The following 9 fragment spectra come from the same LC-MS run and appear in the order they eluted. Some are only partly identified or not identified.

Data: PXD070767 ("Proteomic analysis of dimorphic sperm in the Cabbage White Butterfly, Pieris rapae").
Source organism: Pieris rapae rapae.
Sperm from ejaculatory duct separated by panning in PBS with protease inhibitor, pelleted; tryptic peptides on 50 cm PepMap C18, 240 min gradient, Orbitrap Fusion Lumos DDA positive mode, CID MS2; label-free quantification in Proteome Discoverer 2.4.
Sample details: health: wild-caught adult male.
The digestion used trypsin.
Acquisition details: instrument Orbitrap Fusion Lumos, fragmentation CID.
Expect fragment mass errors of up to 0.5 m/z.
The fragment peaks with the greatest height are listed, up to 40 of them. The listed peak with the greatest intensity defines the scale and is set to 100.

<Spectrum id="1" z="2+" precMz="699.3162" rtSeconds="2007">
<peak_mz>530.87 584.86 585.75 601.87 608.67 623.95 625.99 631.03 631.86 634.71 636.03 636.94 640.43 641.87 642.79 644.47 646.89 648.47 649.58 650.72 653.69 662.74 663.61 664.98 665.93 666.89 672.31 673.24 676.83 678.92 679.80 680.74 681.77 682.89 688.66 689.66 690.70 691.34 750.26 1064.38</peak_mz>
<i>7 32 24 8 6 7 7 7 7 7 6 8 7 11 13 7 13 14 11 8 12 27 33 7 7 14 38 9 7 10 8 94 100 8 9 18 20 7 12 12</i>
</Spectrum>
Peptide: [Carbamidomethyl]-YIENASSQTGDR
Reliability: 40%
Close rivals: none in contention
Identified fragments: b5 = 648.47, y6 = 663.61, precursor-H2O²⁺ = 690.70, y7 = 750.26, y10 = 1064.38

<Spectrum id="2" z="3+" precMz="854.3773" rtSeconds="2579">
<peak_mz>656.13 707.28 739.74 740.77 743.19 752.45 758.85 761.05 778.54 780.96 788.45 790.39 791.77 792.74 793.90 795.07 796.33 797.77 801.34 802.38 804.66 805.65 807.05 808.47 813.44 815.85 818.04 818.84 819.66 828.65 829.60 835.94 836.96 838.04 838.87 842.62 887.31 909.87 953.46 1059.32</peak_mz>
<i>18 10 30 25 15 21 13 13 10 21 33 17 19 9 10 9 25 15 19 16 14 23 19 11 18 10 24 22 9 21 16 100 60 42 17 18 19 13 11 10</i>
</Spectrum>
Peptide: GEDAEEKEAVVEDDSAGSSPNAAAGR
Reliability: 70%
Close rivals: none in contention
Identified fragments: y16²⁺ = 752.45, b14²⁺ = 758.85, y10 = 887.31, b18²⁺ = 909.87, b19²⁺ = 953.46

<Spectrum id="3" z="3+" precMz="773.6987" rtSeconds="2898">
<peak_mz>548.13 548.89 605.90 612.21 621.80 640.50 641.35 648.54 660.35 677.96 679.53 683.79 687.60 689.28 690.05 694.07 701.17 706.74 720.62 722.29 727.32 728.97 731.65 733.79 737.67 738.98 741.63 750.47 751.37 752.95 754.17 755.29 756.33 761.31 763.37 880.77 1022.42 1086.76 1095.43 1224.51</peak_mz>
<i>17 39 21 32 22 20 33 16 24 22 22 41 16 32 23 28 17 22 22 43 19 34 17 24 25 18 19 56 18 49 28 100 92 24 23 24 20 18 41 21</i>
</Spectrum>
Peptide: KPTPNLVPSC[Carbamidomethyl]EPM[Oxidation]ESC[Carbamidomethyl]TVQK selected as M+1
Reliability: 90%
Close rivals: none in contention
Identified fragments: b10²⁺ or y9²⁺ = 548.13, b11²⁺ = 612.21, y6 = 722.29, b7 = 750.47, b7 13C = 751.37, b18²⁺ = 1022.42, b19²⁺ or y19-H2O²⁺ = 1086.76, y9 = 1095.43, y10 = 1224.51

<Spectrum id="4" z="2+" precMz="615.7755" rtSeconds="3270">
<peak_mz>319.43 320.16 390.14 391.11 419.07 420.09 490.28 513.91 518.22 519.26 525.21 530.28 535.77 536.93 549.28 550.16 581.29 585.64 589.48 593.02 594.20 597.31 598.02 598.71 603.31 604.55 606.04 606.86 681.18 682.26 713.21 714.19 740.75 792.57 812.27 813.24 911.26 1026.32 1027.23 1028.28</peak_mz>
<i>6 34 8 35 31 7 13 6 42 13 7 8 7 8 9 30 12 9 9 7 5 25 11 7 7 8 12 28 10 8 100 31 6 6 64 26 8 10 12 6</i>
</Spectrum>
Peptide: FGDVVYC[Carbamidomethyl]AN[Deamidated]GK
Reliability: 98%
Close rivals: none in contention
Identified fragments: b3 = 320.16, y4 = 390.14, a4 = 391.11, b4 = 419.07, b4 13C = 420.09, b5 = 518.22, b5 13C = 519.26, y5 = 550.16, precursor-H2O²⁺ = 606.86, b6 = 681.18, y6 = 713.21, y6 13C = 714.19, y7 = 812.27, y7 13C = 813.24, y8 = 911.26, y9 = 1026.32, b9 = 1027.23, b9 13C = 1028.28

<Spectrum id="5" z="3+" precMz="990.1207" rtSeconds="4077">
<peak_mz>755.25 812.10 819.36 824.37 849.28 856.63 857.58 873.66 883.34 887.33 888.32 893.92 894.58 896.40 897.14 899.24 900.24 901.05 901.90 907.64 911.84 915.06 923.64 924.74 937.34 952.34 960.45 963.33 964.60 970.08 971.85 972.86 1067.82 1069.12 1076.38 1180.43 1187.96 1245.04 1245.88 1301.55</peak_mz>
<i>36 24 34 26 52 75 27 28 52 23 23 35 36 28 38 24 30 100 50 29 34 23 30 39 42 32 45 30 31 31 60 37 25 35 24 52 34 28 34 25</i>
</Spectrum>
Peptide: TTYIIQNGNYYKC[Carbamidomethyl]PEGSEPDLDAYR selected as M+1
Reliability: 85%
Close rivals: none in contention
Identified fragments: y13²⁺ = 755.25, y14²⁺ = 819.36, y7 = 849.28, y15²⁺ = 900.24, b15²⁺ = 923.64, b16²⁺ = 952.34, y18²⁺ = 1067.82, y21²⁺ = 1245.04, y22²⁺ = 1301.55

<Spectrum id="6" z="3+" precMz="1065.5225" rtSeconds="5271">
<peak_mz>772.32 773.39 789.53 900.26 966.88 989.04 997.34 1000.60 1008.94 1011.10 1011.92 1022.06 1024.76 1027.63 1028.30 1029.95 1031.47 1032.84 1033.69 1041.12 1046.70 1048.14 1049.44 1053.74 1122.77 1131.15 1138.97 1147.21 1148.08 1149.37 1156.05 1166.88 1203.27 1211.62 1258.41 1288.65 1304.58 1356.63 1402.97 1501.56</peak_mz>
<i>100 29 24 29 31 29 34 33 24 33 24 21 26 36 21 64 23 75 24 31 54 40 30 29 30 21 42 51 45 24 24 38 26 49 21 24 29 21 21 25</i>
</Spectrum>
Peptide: NTQDFTGHALALYLDDNYLQQPASQTIR selected as M+1
Reliability: 80%
Close rivals: none in contention
Identified fragments: y7 = 772.32, y8 = 900.26, y9 = 1028.30, y20²⁺ = 1147.21, b21²⁺ = 1211.62, y11 = 1304.58, b25²⁺ = 1402.97

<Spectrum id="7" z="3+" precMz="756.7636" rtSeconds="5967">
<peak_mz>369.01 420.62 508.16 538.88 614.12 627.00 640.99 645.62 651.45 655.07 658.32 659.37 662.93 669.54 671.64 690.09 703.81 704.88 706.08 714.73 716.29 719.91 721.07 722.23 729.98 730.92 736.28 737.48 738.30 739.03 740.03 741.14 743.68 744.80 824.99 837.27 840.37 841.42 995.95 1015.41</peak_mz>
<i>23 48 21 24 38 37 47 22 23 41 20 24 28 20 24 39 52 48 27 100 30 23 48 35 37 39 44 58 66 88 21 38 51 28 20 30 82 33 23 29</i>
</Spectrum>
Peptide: unknown

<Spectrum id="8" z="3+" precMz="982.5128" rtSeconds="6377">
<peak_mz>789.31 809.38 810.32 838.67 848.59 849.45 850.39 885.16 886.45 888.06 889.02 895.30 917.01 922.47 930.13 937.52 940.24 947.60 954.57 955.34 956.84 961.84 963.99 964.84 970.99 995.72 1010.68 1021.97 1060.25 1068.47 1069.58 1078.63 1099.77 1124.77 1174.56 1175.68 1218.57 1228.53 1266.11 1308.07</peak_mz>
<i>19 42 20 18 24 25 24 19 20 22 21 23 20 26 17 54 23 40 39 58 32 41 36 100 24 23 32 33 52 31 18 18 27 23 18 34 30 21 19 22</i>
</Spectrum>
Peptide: GIILIGEIGGNAEELASEYLIQNNTGQK selected as M+1
Reliability: 60%
Close rivals: none in contention
Identified fragments: y7 = 789.31, b8 = 809.38, b8 13C = 810.32, b9-H2O = 848.59, y17²⁺ = 954.57, b20²⁺ = 1021.97, y20²⁺ = 1068.47, b21²⁺ = 1078.63, y23²⁺ = 1218.57

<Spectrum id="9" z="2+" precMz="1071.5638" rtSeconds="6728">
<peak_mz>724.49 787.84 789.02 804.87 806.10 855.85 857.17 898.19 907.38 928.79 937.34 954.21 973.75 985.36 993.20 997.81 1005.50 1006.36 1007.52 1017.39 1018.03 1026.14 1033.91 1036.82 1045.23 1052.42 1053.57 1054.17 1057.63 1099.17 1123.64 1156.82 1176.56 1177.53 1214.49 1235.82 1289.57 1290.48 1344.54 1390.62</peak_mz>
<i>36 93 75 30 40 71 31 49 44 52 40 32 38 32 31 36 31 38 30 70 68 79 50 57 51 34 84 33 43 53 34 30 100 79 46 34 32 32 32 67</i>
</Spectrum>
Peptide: YSVNTWTIGIVNFVVETAK selected as M+1
Reliability: 35%
Close rivals: YSVN[Deamidated]TWTIGIVNFVVETAK (25%)
Identified fragments under the best match: y8 = 907.38, y9 = 1006.36, y9 13C = 1007.52, y11 = 1176.56, y11 13C = 1177.53, y12 = 1289.57, y12 13C = 1290.48, y13 = 1390.62